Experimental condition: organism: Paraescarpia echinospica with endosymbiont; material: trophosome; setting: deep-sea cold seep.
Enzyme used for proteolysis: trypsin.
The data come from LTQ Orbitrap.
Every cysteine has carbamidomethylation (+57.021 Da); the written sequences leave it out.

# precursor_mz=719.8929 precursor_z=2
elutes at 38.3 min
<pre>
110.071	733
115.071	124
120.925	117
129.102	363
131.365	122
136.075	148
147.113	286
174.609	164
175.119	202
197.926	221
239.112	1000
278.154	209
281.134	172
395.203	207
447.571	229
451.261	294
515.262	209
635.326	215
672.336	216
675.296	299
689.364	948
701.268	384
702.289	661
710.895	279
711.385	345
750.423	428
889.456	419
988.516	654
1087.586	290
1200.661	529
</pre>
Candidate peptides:
- HTLVVAEPSNLMK [99%]
Modified residues: none | Calculated monoisotopic mass: 1437.7650 Da | Precursor error: +4.3 ppm | Intensity explained: 67% | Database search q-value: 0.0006
Peak assignments: 147.113 y1 +K, 278.154 y2 +M, 689.364 y6, 889.456 y8 +AE, 988.516 y9 +V, 1087.586 y10 +V, 1200.661 y11 +L, 239.112 b2 +HT, 451.261 b4 +LV, 750.423 b7 +VAE, 129.102 y1-H2O, 672.336 y6-NH3, 710.895 p-H2O 2+, 711.385 p-NH3 2+, 110.071 immonium H